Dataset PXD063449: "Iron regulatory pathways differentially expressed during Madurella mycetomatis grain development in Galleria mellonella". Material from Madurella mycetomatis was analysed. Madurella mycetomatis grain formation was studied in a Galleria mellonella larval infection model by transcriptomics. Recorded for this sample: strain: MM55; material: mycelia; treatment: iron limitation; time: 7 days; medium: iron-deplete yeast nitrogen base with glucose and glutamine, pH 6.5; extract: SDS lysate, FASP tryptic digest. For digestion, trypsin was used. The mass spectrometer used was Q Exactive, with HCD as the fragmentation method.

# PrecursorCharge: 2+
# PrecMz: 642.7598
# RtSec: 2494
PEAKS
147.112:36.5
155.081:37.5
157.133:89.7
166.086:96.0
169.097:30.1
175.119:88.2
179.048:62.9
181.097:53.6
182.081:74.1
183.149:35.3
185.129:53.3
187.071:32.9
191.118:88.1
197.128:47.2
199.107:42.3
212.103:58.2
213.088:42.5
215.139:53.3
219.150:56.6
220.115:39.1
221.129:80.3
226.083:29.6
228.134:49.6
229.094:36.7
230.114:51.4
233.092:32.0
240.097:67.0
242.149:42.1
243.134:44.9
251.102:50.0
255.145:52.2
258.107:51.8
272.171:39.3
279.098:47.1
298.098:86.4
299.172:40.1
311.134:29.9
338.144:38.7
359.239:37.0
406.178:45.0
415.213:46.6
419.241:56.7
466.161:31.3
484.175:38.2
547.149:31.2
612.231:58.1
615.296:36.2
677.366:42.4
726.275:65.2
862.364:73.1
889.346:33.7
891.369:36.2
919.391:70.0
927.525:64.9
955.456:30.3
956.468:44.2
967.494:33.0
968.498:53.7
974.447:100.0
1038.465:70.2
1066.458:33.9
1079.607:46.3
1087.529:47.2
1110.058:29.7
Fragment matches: y1 (182.081), b2 (298.098), b3 (484.175), b4 (612.231), b5 (726.275), b6 (889.346), y2-H2O (279.098), b3-H2O (466.161)
Call: HC[+57.0215]WQNYVDY
Confidence: probable
Mods: carbamidomethylation on C2
Molecular formula: C58H73N15O17S
Bonds covered: 6 of 8
Source protein: Cytochrome c oxidase subunit (MMYC01_205413, A0A175W1Q3)
Protein positions: 29-37
Organism: Madurella mycetomatis
Observed mass: 1283.505 Da
Termini: one end was not made by the enzyme